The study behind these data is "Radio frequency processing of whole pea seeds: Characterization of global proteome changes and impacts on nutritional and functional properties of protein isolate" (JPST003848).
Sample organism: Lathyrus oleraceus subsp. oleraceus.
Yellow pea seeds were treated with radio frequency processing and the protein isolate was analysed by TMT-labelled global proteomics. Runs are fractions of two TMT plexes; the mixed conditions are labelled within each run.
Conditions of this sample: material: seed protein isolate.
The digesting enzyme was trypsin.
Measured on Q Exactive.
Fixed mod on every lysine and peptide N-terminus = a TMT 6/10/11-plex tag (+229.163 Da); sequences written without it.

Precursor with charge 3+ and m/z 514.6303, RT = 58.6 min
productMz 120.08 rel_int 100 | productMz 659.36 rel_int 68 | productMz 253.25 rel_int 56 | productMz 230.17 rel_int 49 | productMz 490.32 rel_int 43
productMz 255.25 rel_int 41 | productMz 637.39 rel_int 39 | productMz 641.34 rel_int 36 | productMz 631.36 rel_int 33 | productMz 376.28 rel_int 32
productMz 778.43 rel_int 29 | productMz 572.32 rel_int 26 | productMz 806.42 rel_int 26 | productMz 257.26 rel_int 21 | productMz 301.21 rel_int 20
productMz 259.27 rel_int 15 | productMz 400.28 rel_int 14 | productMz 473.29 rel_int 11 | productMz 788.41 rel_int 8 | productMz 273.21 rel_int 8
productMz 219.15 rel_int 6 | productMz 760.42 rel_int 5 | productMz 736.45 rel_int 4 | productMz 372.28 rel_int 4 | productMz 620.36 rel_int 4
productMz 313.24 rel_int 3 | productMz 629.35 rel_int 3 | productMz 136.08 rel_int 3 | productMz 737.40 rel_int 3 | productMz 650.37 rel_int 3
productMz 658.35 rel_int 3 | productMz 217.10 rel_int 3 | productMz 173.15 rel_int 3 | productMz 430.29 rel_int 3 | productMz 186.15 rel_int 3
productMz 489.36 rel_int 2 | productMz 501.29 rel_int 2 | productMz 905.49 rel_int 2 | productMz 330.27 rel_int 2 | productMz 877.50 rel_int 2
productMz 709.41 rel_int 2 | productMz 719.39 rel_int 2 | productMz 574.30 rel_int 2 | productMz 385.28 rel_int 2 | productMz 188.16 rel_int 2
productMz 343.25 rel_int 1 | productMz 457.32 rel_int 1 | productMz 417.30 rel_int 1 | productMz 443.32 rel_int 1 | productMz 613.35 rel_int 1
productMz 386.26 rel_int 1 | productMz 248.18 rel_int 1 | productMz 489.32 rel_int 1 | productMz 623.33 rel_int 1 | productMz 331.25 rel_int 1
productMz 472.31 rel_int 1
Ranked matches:
1) AVDGSFVFNK, 99%
Calculated mass: 1540.8655 Da
Mass error: +2.3 ppm
Share of listed intensity explained: 74%
Bond coverage: 8 of 9
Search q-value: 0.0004
Residues the ladder does not order: D3-G4
Ion assignments:
imm F	120.08
b(5)	659.36
tag ion	230.17
y(2)	490.32
y(3)	637.39
b(5)-H2O	641.34
a(5)	631.36
y(1)	376.28
a(6)	778.43
b(4)	572.32
b(6)	806.42
b(1)	301.21
b(2)	400.28
y(2)-NH3	473.29
b(6)-H2O	788.41
a(1)	273.21
y(4)	736.45
a(2)	372.28
y(3)-NH3	620.36
b(7)	905.49
a(7)	877.50
y(2)-H2O	472.31